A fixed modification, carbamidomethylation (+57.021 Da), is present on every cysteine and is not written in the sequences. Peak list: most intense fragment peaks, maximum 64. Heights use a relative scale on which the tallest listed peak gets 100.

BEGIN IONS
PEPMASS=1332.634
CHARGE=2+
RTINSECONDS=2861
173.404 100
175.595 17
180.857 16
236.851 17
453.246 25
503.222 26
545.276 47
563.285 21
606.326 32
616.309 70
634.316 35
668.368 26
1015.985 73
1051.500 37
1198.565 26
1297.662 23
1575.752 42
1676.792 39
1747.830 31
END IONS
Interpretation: AGGYTIAPWATDYVQW[Oxidation]AELGYTSK [less likely]
Observed mass: 2663.253 Da
Fragment ions: 668.368 -> y6 | 1198.565 -> y10 | 1297.662 -> y11 | 1575.752 -> y13 | 1676.792 -> y14 | 1747.830 -> y15 | 1015.985 -> y17++ | 1051.500 -> y18++ | 563.285 -> b6 | 634.316 -> b7 | 545.276 -> b6-H2O | 616.309 -> b7-H2O | 606.326 -> a7

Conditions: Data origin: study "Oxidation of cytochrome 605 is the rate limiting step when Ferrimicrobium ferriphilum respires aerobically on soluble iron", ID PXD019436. This sample is of Ferrimicrobium acidiphilum DSM 19497 origin. The sample: strain: DSM 19497; material: cells. Digestion enzyme: trypsin. Fragmentation by HCD; spectra measured on Orbitrap Fusion.